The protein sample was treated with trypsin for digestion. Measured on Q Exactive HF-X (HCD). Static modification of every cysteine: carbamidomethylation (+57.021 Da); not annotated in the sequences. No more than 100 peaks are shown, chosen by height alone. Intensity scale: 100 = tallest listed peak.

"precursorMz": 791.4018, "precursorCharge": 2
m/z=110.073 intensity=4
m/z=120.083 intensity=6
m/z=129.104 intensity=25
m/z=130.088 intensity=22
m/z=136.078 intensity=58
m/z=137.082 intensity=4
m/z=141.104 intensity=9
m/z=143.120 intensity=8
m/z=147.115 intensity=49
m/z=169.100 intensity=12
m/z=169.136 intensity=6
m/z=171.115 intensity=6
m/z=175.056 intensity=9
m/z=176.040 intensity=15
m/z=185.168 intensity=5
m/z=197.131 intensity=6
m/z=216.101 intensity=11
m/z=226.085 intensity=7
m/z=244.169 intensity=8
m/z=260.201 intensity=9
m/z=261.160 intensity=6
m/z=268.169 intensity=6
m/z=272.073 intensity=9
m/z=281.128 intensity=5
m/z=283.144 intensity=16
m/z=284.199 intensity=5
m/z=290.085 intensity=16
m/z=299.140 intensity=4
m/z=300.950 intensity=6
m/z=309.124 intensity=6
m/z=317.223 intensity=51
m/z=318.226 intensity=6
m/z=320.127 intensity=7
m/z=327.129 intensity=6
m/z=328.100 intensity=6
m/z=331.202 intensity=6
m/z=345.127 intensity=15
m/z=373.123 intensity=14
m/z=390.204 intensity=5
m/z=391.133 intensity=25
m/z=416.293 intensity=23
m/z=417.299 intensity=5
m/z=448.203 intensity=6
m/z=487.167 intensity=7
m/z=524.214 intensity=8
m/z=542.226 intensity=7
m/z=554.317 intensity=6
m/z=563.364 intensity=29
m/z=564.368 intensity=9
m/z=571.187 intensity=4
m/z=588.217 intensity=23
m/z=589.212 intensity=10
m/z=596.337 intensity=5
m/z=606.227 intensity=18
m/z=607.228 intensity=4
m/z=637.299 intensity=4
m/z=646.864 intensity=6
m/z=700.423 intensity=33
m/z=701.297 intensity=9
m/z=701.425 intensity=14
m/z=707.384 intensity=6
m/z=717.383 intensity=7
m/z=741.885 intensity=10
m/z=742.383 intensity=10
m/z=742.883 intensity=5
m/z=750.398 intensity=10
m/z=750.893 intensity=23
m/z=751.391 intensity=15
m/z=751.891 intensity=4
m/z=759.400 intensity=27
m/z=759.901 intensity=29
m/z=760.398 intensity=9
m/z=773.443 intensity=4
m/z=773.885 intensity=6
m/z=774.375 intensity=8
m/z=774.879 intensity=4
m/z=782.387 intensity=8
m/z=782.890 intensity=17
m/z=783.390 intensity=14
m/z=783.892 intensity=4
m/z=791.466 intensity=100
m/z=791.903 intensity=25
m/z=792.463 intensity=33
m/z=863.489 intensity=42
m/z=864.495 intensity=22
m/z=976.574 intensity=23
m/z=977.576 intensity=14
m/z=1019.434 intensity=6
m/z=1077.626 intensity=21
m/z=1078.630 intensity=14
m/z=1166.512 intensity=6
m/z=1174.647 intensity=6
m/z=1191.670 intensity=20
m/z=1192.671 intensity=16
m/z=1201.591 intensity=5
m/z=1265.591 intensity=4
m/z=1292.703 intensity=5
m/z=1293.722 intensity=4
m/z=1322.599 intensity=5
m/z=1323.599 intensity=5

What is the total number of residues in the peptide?
Residues: 13.

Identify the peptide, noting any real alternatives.
- [Formyl]-M[Oxidation]NTNTLYHFVGIK (strong)

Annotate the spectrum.
110.073 [Imm-H], 120.083 [Imm-F], 129.104 [y_1-H2O], 130.088 [y_1-NH3], 136.078 [Imm-Y], 137.082 [Imm-Y isotope], 143.120 [GI-CO internal], 147.115 [y_1], 171.115 [GI internal], 176.040 [b_1], 216.101 [NT internal], 226.085 [b_2-CH4SO], 260.201 [y_2], 272.073 [b_2-H2O], 290.085 [b_2], 317.223 [y_3], 318.226 [y_3 isotope], 373.123 [b_3-H2O], 391.133 [b_3], 416.293 [y_4], 417.299 [y_4 isotope], 448.203 [YHF internal], 487.167 [b_4-H2O], 542.226 [b_5-CH4SO], 563.364 [y_5], 564.368 [y_5 isotope], 588.217 [b_5-H2O], 596.337 [y_10 2+], 606.227 [b_5], 607.228 [b_5 isotope], 646.864 [y_11 2+], 700.423 [y_6], 701.297 [b_6-H2O], 701.425 [y_6 isotope], 759.400 [precursor-CH4SO 2+], 759.901 [precursor-CH4SO 2+ isotope], 760.398 [precursor-CH4SO 2+ 2nd isotope], 782.890 [precursor-NH3 2+], 783.390 [precursor-NH3 2+ isotope], 783.892 [precursor-NH3 2+ 2nd isotope], 863.489 [y_7], 864.495 [y_7 isotope], 976.574 [y_8], 977.576 [y_8 isotope], 1019.434 [b_8], 1077.626 [y_9], 1078.630 [y_9 isotope], 1166.512 [b_9], 1174.647 [y_10-NH3], 1191.670 [y_10], 1192.671 [y_10 isotope], 1265.591 [b_10], 1322.599 [b_11], 1323.599 [b_11 isotope]

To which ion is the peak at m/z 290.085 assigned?
That peak, m/z 290.085, is b_2: the first 2 residues (MN), charge 1+.